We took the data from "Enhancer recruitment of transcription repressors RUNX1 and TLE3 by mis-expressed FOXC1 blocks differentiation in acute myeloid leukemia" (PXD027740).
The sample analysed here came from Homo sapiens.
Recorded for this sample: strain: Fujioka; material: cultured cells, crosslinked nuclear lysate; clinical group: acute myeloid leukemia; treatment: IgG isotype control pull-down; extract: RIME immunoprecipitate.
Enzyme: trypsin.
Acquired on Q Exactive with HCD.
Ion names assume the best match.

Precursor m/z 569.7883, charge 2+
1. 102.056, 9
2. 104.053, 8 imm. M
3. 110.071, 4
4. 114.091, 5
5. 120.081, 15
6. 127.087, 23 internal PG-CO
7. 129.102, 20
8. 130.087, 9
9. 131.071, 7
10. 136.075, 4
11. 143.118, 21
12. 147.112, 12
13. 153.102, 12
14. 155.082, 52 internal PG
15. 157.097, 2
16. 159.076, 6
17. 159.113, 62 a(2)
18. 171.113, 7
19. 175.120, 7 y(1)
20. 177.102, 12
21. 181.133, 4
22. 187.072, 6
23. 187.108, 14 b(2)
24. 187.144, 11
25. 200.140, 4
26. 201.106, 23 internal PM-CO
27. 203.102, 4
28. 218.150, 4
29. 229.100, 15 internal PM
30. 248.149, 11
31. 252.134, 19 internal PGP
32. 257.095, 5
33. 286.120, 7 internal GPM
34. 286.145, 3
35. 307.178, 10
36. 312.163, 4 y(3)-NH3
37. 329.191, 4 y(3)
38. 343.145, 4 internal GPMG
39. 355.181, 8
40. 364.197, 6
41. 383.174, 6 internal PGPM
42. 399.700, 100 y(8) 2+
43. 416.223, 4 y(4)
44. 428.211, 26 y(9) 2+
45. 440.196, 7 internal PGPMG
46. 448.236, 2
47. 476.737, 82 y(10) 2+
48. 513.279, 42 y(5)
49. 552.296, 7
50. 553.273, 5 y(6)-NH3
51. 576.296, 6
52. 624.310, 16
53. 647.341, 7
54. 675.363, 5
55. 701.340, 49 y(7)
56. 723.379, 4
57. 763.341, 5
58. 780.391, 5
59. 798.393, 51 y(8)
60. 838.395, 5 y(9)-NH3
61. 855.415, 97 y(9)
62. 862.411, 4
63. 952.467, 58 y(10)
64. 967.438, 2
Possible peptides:
* SVPGPMGPSGPR - 99%
Modifications: none | Chemical formula: C48H79N15O15S | Intensity explained: 73% | Cleavages seen: 8 of 11 | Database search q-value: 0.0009 | Protein match: Collagen alpha-1(I) chain (COL1A1, P02452) | Residues: 176-187 | Taxon: Homo sapiens | Measured neutral mass: 1137.562 Da | Specificity: one end was not made by the enzyme